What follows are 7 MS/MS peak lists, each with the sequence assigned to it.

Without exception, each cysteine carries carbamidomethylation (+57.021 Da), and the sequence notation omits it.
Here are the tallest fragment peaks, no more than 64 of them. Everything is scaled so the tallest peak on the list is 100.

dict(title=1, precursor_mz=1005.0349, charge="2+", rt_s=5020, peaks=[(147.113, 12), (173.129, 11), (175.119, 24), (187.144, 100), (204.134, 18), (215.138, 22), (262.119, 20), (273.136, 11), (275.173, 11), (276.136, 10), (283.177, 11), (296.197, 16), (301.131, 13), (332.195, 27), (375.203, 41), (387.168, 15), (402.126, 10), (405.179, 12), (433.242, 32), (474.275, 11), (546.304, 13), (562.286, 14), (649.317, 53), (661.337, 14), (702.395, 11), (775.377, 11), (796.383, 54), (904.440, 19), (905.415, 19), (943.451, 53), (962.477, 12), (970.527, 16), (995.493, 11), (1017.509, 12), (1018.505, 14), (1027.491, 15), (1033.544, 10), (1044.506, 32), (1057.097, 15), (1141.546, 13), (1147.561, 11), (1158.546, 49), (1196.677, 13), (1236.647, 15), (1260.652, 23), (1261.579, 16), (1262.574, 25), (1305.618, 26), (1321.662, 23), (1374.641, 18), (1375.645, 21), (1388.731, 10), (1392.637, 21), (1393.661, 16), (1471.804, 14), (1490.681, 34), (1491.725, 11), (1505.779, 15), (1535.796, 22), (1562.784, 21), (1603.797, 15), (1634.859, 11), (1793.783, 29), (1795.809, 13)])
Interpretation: NFLVFQGAVESIAM(ox)KNPK
Chance of being right: 90%
Runners-up: n/a
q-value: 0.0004; Protein match: Structural maintenance of chromosomes protein 1A (SMC1A, Q14683)
Identified fragments:
147.113	y1
1033.544	y9
1260.652	y12
1388.731	y13
1535.796	y14
1634.859	y15
262.119	b2
375.203	b3
474.275	b4

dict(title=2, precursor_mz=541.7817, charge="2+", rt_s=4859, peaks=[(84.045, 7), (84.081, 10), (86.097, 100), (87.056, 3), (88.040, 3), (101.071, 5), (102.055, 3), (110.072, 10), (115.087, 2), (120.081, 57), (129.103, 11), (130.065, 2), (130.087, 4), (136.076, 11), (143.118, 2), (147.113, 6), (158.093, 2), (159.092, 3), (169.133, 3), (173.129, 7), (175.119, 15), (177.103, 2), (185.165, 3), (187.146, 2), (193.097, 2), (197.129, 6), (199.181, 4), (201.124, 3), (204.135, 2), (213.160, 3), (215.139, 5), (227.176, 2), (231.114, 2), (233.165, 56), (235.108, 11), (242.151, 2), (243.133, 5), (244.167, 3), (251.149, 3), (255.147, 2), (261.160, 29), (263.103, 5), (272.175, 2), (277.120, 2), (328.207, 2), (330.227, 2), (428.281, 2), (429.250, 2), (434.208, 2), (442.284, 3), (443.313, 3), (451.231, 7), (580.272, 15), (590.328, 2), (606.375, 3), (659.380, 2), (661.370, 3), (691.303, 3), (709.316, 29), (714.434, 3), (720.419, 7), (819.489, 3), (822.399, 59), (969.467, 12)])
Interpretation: LFLEEFER
Chance of being right: 99%
Runners-up: n/a
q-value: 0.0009; Protein match: Mitochondrial cardiolipin hydrolase (PLD6, Q8N2A8)
Identified fragments:
175.119	y1
451.231	y3
580.272	y4
709.316	y5
822.399	y6
969.467	y7
261.160	b2
158.093	y1-NH3
434.208	y3-NH3
691.303	y5-H2O
233.165	a2
215.139	int. LE-CO
243.133	int. LE
277.120	int. EF
84.045	immonium E-H2O
86.097	immonium L/I
102.055	immonium E
120.081	immonium F

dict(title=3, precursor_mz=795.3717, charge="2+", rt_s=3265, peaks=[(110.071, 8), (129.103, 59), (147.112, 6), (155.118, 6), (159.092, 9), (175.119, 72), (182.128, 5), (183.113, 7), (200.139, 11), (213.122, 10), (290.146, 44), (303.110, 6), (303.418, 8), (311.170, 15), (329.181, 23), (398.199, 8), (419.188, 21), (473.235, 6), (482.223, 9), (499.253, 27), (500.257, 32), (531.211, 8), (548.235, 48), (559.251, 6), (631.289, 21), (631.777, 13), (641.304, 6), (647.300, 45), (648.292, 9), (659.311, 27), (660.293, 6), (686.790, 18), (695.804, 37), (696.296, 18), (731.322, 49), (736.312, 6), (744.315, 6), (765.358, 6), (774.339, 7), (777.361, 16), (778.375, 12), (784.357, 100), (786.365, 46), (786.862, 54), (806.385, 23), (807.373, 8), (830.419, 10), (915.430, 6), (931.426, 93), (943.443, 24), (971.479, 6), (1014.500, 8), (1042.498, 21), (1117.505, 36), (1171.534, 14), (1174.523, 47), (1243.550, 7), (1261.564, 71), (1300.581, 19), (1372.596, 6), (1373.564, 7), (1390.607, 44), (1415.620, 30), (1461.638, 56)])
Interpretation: KAESGWFHVEEDR
Chance of being right: 99%
Runners-up: n/a
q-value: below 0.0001; Protein match: 17S U2 SnRNP complex component HTATSF1 (HTATSF1, O43719)
Identified fragments:
175.119	y1
290.146	y2
419.188	y3
548.235	y4
647.300	y5
784.357	y6
931.426	y7
1117.505	y8
559.251	y8++
1174.523	y9
1261.564	y10
631.289	y10++
1390.607	y11
695.804	y11++
1461.638	y12
731.322	y12++
200.139	b2
329.181	b3
473.235	b5
659.311	b6
806.385	b7
943.443	b8
1042.498	b9
1171.534	b10
1300.581	b11
1415.620	b12
531.211	y4-NH3
1243.550	y10-H2O
1372.596	y11-H2O
1373.564	y11-NH3
686.790	y11-H2O++
182.128	b2-H2O
183.113	b2-NH3
311.170	b3-H2O
398.199	b4-H2O
641.304	b6-H2O
786.365	parent-H2O++
786.862	parent-NH3++
110.071	immonium H
159.092	immonium W

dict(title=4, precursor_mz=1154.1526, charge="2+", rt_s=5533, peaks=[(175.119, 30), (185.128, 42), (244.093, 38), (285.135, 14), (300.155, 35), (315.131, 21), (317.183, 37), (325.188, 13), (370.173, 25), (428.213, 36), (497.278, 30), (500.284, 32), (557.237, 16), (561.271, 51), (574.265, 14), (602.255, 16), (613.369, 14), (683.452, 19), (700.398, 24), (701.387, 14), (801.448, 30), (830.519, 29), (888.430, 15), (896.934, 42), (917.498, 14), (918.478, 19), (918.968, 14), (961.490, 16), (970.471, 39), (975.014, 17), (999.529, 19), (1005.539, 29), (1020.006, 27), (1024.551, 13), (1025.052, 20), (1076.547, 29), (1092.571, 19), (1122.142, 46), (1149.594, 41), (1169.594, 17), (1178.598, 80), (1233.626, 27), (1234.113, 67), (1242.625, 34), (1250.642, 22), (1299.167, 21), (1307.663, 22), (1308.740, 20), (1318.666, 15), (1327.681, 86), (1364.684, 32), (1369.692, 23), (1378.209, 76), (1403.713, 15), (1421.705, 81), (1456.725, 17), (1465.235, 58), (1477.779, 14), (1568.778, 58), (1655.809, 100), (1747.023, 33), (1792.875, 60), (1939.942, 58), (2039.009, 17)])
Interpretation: KGM(ox)LDPLEVHLLDFPNIVIK
Chance of being right: 90%
Runners-up: n/a
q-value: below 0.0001; Protein match: Pre-mRNA-processing-splicing factor 8 (PRPF8, Q6P2Q9)
Identified fragments:
683.452	y6
830.519	y7
1747.023	y15
561.271	b5
999.529	b9
1477.779	b13
918.478	b16++
975.014	b17++
1024.551	b18++
497.278	b5-CH4SO
1122.142	parent-CH4SO++
1025.052	b18++ isotope

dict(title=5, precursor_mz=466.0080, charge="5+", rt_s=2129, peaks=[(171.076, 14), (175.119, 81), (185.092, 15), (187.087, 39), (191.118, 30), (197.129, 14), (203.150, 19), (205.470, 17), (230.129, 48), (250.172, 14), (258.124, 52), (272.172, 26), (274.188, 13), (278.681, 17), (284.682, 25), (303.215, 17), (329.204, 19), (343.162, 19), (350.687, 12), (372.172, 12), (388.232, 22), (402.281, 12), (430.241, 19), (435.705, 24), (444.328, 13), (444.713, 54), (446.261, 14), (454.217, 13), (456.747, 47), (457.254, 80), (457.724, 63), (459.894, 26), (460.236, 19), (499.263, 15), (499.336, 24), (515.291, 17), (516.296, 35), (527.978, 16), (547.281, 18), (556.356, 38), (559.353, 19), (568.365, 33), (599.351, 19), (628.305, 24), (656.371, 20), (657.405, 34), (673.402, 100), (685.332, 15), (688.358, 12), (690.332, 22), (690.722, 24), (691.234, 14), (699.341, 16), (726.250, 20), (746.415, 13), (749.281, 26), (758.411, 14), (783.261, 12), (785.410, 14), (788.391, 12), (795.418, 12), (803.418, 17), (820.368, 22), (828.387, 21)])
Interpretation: FASDDEHDEHDENGATGPVKR
Chance of being right: 90%
Runners-up: n/a
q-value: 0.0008; Protein match: Lupus La protein (SSB, P05455)
Identified fragments:
175.119	y1
303.215	y2
402.281	y3
499.336	y4
250.172	y4++
556.356	y5
278.681	y5++
657.405	y6
329.204	y6++
191.118	a2

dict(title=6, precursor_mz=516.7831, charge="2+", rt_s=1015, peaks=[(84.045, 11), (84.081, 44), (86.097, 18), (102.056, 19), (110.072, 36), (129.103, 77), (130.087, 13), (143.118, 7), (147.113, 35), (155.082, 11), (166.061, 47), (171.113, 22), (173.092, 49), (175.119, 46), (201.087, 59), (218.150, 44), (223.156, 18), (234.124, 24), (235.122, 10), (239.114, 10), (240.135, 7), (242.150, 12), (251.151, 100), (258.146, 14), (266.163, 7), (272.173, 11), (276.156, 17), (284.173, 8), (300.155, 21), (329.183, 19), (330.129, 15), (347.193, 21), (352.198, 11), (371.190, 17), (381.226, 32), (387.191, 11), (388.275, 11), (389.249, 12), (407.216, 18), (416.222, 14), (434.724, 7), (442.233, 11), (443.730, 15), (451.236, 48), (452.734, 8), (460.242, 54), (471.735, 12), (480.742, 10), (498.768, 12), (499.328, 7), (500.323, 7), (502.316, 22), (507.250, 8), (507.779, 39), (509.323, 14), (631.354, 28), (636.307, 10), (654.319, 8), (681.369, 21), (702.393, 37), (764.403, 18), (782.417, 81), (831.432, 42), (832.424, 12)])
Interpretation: IHTGDKPHK
Chance of being right: 99%
Runners-up: n/a
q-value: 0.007
Identified fragments:
147.113	y1
284.173	y2
381.226	y3
509.323	y4
681.369	y6
782.417	y7
460.242	y8++
251.151	b2
352.198	b3
443.730	b8++
129.103	y1-H2O
130.087	y1-NH3
266.163	y2-H2O
764.403	y7-H2O
451.236	y8-H2O++
434.724	b8-H2O++
223.156	a2
507.779	parent-H2O++
84.081	immonium K-NH3
86.097	immonium L/I
110.072	immonium H

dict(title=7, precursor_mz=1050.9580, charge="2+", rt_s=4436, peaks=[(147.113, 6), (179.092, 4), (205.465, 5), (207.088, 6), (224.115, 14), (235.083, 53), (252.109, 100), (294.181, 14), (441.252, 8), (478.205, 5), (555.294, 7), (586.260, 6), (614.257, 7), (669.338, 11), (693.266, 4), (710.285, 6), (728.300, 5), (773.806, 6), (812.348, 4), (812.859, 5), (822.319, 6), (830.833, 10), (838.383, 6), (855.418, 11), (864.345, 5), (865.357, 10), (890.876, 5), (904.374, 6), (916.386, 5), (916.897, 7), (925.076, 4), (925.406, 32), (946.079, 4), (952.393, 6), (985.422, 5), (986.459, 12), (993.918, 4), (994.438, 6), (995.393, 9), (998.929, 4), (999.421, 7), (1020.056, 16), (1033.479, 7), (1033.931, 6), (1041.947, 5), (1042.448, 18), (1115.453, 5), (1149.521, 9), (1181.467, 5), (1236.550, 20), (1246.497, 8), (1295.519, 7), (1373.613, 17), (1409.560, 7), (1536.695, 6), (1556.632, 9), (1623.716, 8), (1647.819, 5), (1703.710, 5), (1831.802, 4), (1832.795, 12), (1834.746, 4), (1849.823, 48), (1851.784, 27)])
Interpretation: NHPESYHSYMWNNFFK
Chance of being right: 99%
Runners-up: n/a
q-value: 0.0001; Protein match: Glucosamine-6-phosphate deaminase 2 (GNPDA2, Q8TDQ7)
Identified fragments:
147.113	y1
294.181	y2
441.252	y3
555.294	y4
669.338	y5
855.418	y6
986.459	y7
1149.521	y8
1236.550	y9
1373.613	y10
1536.695	y11
1623.716	y12
812.348	y12++
1849.823	y14
925.406	y14++
252.109	b2
478.205	b4
728.300	b6
865.357	b7
952.393	b8
1115.453	b9
1246.497	b10
773.806	b12++
830.833	b13++
904.374	b14++
838.383	y6-NH3
1831.802	y14-H2O
1832.795	y14-NH3
916.386	y14-H2O++
916.897	y14-NH3++
985.422	y15-NH3++
235.083	b2-NH3
710.285	b6-H2O
822.319	b13-NH3++
224.115	a2
1041.947	parent-H2O++
1042.448	parent-NH3++
614.257	int. PESYH

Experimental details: This sample is of Homo sapiens origin. The study examines how H3.3K27M oncohistones drive CREB5/ID1 expression to sustain stem-like states in diffuse intrinsic pontine glioma cells, and how CREB5 cooperates with BRG1. Flag-tag immunoprecipitation coupled with mass spectrometry was used to identify interaction partners of a Flag-tagged bait, compared with an empty-vector control. The sample: material: anti-Flag immunoprecipitate from whole-cell lysate; extract: Flag affinity pull-down, SDS-PAGE gel bands. Enzyme: trypsin. Run on Q Exactive HF, fragmented with HCD.